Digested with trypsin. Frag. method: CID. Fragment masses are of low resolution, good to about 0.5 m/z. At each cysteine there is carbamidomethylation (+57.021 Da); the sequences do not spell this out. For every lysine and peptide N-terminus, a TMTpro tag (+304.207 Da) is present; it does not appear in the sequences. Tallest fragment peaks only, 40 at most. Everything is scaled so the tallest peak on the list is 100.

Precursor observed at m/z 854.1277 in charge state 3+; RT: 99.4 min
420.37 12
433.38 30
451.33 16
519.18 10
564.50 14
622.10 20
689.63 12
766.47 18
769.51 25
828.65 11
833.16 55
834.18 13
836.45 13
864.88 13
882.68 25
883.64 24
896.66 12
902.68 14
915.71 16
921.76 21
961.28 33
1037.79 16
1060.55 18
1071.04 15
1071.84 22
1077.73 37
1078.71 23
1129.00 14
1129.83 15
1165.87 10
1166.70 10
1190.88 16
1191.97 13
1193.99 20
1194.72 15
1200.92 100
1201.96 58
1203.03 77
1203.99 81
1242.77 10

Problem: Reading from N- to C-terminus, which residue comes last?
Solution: R, that is, arginine.

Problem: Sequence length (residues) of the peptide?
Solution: It has 16 residues.

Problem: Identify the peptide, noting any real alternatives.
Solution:
  DYGEIFNVQLPDKEER: firm

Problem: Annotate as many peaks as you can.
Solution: 1077.73 = y6, 961.28 = y13++, 433.38 = y3, 769.51 = b4, 882.68 = b5, 1078.71 = y6 13C, 1193.99 = b15++, 622.10 = b8++, 766.47 = y10++, 1190.88 = y7, 1191.97 = y7 13C, 896.66 = y12++, 420.37 = b1, 1242.77 = b8

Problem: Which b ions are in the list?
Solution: b1, b4, b5, b8 and b15.

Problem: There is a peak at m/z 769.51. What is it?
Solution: m/z: 769.51 | Ion: b4 | Description: the first 4 residues (DYGE), charge 1+